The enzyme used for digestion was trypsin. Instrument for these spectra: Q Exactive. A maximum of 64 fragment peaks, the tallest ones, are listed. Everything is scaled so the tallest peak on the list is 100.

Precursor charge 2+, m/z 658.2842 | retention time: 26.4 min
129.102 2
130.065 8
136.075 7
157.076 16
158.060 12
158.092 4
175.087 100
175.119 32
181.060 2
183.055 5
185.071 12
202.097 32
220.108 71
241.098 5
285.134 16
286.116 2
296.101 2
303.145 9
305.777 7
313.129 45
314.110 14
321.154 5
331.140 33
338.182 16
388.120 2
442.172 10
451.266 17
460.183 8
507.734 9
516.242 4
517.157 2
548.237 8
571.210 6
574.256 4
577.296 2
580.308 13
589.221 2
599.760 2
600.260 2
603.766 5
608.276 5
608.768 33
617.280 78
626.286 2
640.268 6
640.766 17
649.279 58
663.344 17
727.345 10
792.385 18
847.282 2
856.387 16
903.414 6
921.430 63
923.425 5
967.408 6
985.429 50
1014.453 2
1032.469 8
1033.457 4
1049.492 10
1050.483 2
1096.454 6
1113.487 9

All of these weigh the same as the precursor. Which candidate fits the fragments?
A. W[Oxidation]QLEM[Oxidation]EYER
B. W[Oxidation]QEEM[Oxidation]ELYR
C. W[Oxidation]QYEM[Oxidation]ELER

Choice B (W[Oxidation]QEEM[Oxidation]ELYR).

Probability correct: 90%
Interpreted peaks: 136.075 [immonium Y]; 158.092 [y1-NH3+]; 175.087 [a1+]; 175.119 [y1+]; 303.145 [a2+]; 313.129 [b2-H2O+]; 314.110 [b2-NH3+]; 321.154 [y2-NH3+]; 331.140 [b2+]; 338.182 [y2+]; 442.172 [b3-H2O+]; 451.266 [y3+]; 460.183 [b3+]; 548.237 [y8-H2O++]; 571.210 [b4-H2O+]; 580.308 [y4+]; 589.221 [b4+]; 626.286 [precursor-CH4SO++]; 649.279 [precursor-H2O++]; 663.344 [y5-CH4SO+]; 727.345 [y5+]; 792.385 [y6-CH4SO+]; 856.387 [y6+]; 921.430 [y7-CH4SO+]; 985.429 [y7+]; 1049.492 [y8-CH4SO+]; 1096.454 [y8-NH3+]; 1113.487 [y8+]